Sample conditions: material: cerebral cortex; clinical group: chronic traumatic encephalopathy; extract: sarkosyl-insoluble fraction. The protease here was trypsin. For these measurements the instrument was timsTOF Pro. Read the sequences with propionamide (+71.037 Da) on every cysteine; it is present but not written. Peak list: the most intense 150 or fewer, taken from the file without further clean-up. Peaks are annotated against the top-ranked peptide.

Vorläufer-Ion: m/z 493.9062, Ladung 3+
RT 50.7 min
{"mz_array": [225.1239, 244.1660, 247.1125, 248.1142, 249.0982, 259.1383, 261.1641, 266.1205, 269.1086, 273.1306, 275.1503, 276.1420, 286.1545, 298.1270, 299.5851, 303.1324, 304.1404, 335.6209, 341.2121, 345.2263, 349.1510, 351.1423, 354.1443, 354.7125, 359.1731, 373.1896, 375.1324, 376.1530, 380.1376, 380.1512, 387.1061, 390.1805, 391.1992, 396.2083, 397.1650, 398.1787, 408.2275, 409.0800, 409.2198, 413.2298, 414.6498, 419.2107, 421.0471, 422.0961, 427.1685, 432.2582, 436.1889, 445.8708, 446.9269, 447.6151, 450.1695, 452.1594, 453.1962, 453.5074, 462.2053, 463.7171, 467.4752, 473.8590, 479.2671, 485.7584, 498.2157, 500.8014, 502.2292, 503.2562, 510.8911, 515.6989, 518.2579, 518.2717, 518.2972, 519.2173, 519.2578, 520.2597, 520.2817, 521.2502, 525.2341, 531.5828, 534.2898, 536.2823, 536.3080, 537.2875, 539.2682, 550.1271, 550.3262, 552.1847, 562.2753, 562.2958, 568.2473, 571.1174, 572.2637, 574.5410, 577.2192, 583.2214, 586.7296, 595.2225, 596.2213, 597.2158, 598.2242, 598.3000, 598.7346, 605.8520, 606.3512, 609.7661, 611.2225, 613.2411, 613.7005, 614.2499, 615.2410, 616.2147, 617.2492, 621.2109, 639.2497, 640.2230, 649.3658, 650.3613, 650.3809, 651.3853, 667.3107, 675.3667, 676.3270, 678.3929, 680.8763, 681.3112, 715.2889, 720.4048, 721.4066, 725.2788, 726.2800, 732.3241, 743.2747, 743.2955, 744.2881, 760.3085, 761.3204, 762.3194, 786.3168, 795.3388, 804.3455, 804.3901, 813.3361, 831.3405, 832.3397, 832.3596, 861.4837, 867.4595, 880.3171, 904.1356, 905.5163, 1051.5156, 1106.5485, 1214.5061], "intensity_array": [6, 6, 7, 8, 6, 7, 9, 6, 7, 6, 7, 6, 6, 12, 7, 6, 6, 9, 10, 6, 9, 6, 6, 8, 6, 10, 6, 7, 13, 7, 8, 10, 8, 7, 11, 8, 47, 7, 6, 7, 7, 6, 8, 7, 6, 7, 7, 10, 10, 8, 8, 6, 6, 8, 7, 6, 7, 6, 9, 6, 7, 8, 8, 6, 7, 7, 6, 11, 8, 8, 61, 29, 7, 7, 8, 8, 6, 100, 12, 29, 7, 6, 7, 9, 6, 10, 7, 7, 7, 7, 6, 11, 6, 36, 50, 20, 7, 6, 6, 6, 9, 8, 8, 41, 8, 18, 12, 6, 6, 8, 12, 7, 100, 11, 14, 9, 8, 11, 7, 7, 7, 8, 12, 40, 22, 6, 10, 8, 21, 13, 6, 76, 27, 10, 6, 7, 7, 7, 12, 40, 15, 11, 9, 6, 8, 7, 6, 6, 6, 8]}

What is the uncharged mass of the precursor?
That works out to 1478.697 Da: (m/z − 1.00728) × 3.

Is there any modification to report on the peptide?
Modifications to report: none.

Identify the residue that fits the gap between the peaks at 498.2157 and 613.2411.
The gap equals 115.0254 and corresponds to aspartate (D), which has a residue mass of 115.0269.

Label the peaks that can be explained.
y3 +FNK 408.2275; y4 +Q 536.2823; y5 +I 649.3658; y6 +A 720.4048; y11²⁺ 676.3270; b3 +QHM 397.1650; b4 +T 498.2157; b5 +D 613.2411; b6 +F 760.3085; b7 +A 831.3405; b11²⁺ 667.3107; y3-NH3 391.1992; y4-H2O 518.2717; y4-NH3 519.2578; b2-H2O 248.1142; b2-NH3 249.0982; b3-NH3 380.1376; b5-H2O 595.2225; b6-NH3 743.2747; b7-H2O 813.3361; b8-H2O²⁺ 463.7171; internal-HM 269.1086; internal-QFN 390.1805; y4-NH3 13C 520.2597; y4 13C 537.2875; b5 13C 614.2499; y6 13C 721.4066; b7 13C 832.3397

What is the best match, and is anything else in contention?
1. QHMTDFAIQFNK - near certain

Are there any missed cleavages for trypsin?
Zero.

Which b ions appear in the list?
b3, b4, b5, b6, b7 and b11.